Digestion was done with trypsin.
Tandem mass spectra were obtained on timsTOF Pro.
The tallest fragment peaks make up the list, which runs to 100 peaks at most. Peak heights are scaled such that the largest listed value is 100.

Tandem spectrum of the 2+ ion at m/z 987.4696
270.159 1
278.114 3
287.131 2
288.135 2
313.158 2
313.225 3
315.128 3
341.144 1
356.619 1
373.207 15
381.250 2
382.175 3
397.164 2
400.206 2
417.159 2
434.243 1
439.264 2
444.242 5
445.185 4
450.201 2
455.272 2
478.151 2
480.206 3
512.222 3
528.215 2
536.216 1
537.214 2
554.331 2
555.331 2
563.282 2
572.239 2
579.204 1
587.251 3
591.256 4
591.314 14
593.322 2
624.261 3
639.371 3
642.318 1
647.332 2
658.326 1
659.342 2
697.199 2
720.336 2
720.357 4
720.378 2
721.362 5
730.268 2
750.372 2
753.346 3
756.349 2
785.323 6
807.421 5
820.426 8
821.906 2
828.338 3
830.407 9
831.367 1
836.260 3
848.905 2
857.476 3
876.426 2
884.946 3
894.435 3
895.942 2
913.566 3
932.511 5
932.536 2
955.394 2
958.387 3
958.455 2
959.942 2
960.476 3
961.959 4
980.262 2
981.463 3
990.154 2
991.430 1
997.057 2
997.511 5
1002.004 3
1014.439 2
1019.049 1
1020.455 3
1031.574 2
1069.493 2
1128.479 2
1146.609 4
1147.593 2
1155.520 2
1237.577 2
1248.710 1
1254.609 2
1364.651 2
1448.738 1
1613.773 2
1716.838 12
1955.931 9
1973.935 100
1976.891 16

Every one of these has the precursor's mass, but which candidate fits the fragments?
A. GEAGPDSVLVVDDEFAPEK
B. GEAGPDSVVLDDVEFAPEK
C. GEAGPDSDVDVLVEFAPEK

Option C.

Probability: 0.99
What each peak is:
b4 315.128
int. AGPD 341.144
y3 373.207
int. DSDV 417.159
y4 444.242
y5 591.314
y6 720.357
y15-NH3++ 821.906
b9 828.338
y15++ 830.407
y17++ 894.435
y8 932.511
y9 1031.574
y10 1146.609
b12 1155.520
b13 1254.609
y16 1716.838
parent 1973.935